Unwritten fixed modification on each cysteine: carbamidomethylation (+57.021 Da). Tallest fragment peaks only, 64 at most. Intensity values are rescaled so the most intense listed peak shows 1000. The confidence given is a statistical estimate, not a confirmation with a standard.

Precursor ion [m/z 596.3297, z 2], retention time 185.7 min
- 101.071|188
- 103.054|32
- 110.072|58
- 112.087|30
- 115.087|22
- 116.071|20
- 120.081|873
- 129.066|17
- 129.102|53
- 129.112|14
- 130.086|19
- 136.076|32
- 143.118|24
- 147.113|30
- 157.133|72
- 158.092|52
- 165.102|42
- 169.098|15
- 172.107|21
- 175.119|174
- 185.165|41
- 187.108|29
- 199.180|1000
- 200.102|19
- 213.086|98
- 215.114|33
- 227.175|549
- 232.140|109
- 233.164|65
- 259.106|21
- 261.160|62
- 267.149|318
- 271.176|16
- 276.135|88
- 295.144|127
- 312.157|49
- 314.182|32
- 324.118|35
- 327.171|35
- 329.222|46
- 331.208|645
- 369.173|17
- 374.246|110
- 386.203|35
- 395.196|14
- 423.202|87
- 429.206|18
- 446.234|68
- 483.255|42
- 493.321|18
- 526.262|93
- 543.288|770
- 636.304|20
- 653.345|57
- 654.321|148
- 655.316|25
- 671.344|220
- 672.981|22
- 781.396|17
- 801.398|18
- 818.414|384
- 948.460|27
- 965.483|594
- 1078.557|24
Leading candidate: LIFFQPDVGR
Confidence in the match: 0.99
Other possibilities: n/a
Monoisotopic mass: 1190.6448 Da; Precursor error: +0.0 ppm; Cleavages seen: 9 of 9; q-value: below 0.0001; From protein: ABC transporter, substrate-binding protein, family 5 (L490_4417, A0ABR4RPY4); Species: Bordetella bronchiseptica; Neutral mass: 1190.645 Da; Order taken from the database: none
Annotated peaks: {"101.071": "Q immonium", "112.087": "R-NH3 immonium", "120.081": "F immonium", "129.112": "R immonium", "158.092": "y1-NH3", "175.119": "y1", "199.180": "a2", "213.086": "int. PD", "215.114": "y2-NH3", "227.175": "b2", "232.140": "y2", "233.164": "int. IF-CO", "261.160": "int. IF", "267.149": "int. FF-CO", "276.135": "int. FQ", "295.144": "int. FF", "312.157": "int. PDV", "314.182": "y3-NH3", "327.171": "y6-H2O^2", "331.208": "y3", "369.173": "int. PDVG", "374.246": "b3", "423.202": "int. FFQ", "429.206": "y4-NH3", "446.234": "y4", "526.262": "y5-NH3", "543.288": "y5", "654.321": "y6-NH3", "671.344": "y6", "818.414": "y7", "948.460": "y8-NH3", "965.483": "y8", "1078.557": "y9"}

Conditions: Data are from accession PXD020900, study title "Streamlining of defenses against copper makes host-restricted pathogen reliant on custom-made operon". Biological source: Bordetella bronchiseptica. Recorded for this sample: material: cells; medium: Stainer-Scholte medium. Enzyme: trypsin. The data come from Q Exactive.